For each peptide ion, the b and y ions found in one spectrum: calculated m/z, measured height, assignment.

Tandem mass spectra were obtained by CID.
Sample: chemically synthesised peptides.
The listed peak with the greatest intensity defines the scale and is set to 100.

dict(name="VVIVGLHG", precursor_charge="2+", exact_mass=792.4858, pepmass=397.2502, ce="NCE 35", peaks={
    199.14: (40, "b2"),
    213.10: (2, "y2"),
    298.18: (10, "y6^2+"),
    312.23: (13, "b3"),
    326.18: (2, "y3"),
    347.72: (2, "y7^2+"),
    359.73: (3, "b7^2+"),
    383.20: (25, "y4"),
    411.30: (8, "b4"),
    468.32: (1, "b5"),
    482.27: (22, "y5"),
    595.36: (100, "y6"),
    694.42: (2, "y7")
})

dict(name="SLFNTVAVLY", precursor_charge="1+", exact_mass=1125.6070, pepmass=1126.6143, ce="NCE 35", peaks={
    563.28: (2, "b5"),
    662.35: (9, "b6"),
    733.39: (12, "b7"),
    779.43: (3, "y7"),
    832.46: (71, "b8"),
    945.54: (100, "b9")
})

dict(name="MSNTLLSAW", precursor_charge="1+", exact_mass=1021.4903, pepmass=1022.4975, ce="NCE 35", peaks={
    476.25: (10, "y4"),
    547.25: (13, "b5"),
    589.33: (5, "y5"),
    660.34: (41, "b6"),
    690.38: (5, "y6"),
    747.37: (21, "b7"),
    804.43: (2, "y7"),
    818.41: (100, "b8"),
    891.46: (2, "y8")
})

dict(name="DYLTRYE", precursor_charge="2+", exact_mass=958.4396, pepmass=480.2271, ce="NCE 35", peaks={
    148.06: (4, "y1"),
    279.10: (60, "b2"),
    311.12: (14, "y2"),
    341.18: (6, "y5^2+"),
    392.18: (37, "b3"),
    406.70: (12, "b6^2+"),
    422.71: (15, "y6^2+"),
    467.22: (14, "y3"),
    493.23: (8, "b4"),
    568.27: (74, "y4"),
    649.33: (15, "b5"),
    681.36: (100, "y5"),
    812.39: (13, "b6")
})

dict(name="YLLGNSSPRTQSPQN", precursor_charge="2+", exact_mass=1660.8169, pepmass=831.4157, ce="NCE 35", peaks={
    277.15: (1, "b2"),
    358.17: (53, "y3"),
    390.24: (1, "b3"),
    445.20: (22, "y4"),
    507.75: (1, "y9^2+"),
    545.29: (8, "b10^2+"),
    551.27: (2, "y10^2+"),
    573.26: (5, "y5"),
    636.80: (1, "y12^2+"),
    648.34: (11, "b6"),
    652.83: (1, "b12^2+"),
    674.31: (8, "y6"),
    701.36: (6, "b13^2+"),
    735.37: (34, "b7"),
    749.88: (1, "y14^2+"),
    765.39: (44, "b14^2+"),
    927.46: (100, "y8"),
    988.52: (14, "b9"),
    1014.50: (48, "y9"),
    1089.57: (9, "b10"),
    1217.63: (47, "b11"),
    1304.66: (91, "b12")
})

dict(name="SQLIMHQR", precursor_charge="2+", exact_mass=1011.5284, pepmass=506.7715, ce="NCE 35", peaks={
    175.12: (5, "y1"),
    216.10: (59, "b2"),
    286.14: (5, "y4^2+"),
    303.18: (24, "y2"),
    329.18: (57, "b3"),
    342.68: (3, "y5^2+"),
    355.69: (1, "b6^2+"),
    399.23: (53, "y6^2+"),
    440.24: (46, "y3"),
    442.27: (19, "b4"),
    463.26: (6, "y7^2+"),
    571.28: (100, "y4"),
    573.31: (7, "b5"),
    684.36: (81, "y5"),
    710.37: (15, "b6"),
    797.45: (78, "y6"),
    838.42: (8, "b7"),
    925.50: (1, "y7")
})

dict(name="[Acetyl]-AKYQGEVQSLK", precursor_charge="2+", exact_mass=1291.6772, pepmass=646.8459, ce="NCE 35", peaks={
    242.15: (6, "b2"),
    260.20: (3, "y2"),
    347.23: (13, "y3"),
    352.20: (2, "y6^2+"),
    405.21: (25, "b3"),
    475.29: (10, "y4"),
    517.25: (4, "b9^2+"),
    526.27: (6, "y9^2+"),
    533.27: (11, "b4"),
    573.79: (2, "b10^2+"),
    574.36: (23, "y5"),
    590.29: (100, "b5"),
    703.40: (9, "y6"),
    719.34: (5, "b6"),
    760.42: (97, "y7"),
    818.40: (6, "b7"),
    888.48: (65, "y8"),
    946.46: (6, "b8"),
    1033.49: (12, "b9"),
    1051.54: (87, "y9"),
    1146.58: (5, "b10")
})

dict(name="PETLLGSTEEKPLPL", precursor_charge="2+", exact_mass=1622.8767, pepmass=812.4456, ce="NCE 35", peaks={
    229.15: (7, "y2"),
    328.15: (13, "b3"),
    342.24: (4, "y3"),
    413.24: (5, "y7^2+"),
    439.29: (17, "y4"),
    441.23: (11, "b4"),
    463.76: (2, "y8^2+"),
    507.28: (7, "y9^2+"),
    554.32: (24, "b5"),
    567.39: (21, "y5"),
    592.33: (6, "y11^2+"),
    593.30: (9, "b11^2+"),
    611.34: (8, "b6"),
    641.83: (5, "b12^2+"),
    648.87: (6, "y12^2+"),
    696.43: (30, "y6"),
    698.37: (35, "b7"),
    699.40: (21, "y13^2+"),
    746.90: (26, "b14^2+"),
    763.92: (27, "y14^2+"),
    799.42: (6, "b8"),
    825.47: (15, "y7"),
    926.52: (21, "y8"),
    928.46: (11, "b9"),
    1013.55: (30, "y9"),
    1057.50: (19, "b10"),
    1070.57: (95, "y10"),
    1183.66: (30, "y11"),
    1185.60: (36, "b11"),
    1282.65: (5, "b12"),
    1296.74: (7, "y12"),
    1395.74: (100, "b13"),
    1397.79: (14, "y13")
})

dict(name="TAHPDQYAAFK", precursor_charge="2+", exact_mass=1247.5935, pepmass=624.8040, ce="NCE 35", peaks={
    294.18: (2, "y2"),
    310.15: (21, "b3"),
    365.22: (2, "y3"),
    436.26: (1, "y4"),
    470.23: (6, "y8^2+"),
    522.23: (3, "b5"),
    538.76: (100, "y9^2+"),
    574.28: (2, "y10^2+"),
    727.38: (5, "y6"),
    842.40: (5, "y7"),
    884.39: (2, "b8"),
    939.46: (91, "y8"),
    955.43: (6, "b9"),
    1076.52: (2, "y9"),
    1102.50: (5, "b10")
})

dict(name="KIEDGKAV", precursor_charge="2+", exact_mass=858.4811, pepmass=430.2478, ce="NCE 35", peaks={
    189.12: (26, "y2"),
    242.19: (12, "b2"),
    243.63: (2, "b4^2+"),
    272.14: (1, "b5^2+"),
    309.66: (1, "y6^2+"),
    317.22: (3, "y3"),
    336.19: (6, "b6^2+"),
    366.20: (8, "y7^2+"),
    371.23: (87, "b3"),
    374.24: (53, "y4"),
    486.26: (44, "b4"),
    489.27: (21, "y5"),
    543.28: (11, "b5"),
    618.31: (74, "y6"),
    671.37: (59, "b6"),
    731.39: (100, "y7"),
    742.41: (8, "b7")
})

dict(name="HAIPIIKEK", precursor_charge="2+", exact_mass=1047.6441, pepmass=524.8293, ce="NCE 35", peaks={
    209.10: (50, "b2"),
    210.12: (4, "b4^2+"),
    259.17: (2, "y4^2+"),
    276.16: (9, "y2"),
    322.19: (35, "b3"),
    323.21: (5, "b6^2+"),
    364.24: (3, "y6^2+"),
    387.26: (3, "b7^2+"),
    404.25: (7, "y3"),
    419.24: (2, "b4"),
    420.78: (2, "y7^2+"),
    451.78: (22, "b8^2+"),
    456.30: (4, "y8^2+"),
    517.33: (3, "y4"),
    532.32: (4, "b5"),
    630.42: (3, "y5"),
    645.41: (16, "b6"),
    727.47: (100, "y6"),
    773.50: (34, "b7"),
    840.56: (44, "y7"),
    902.55: (23, "b8"),
    911.59: (19, "y8")
})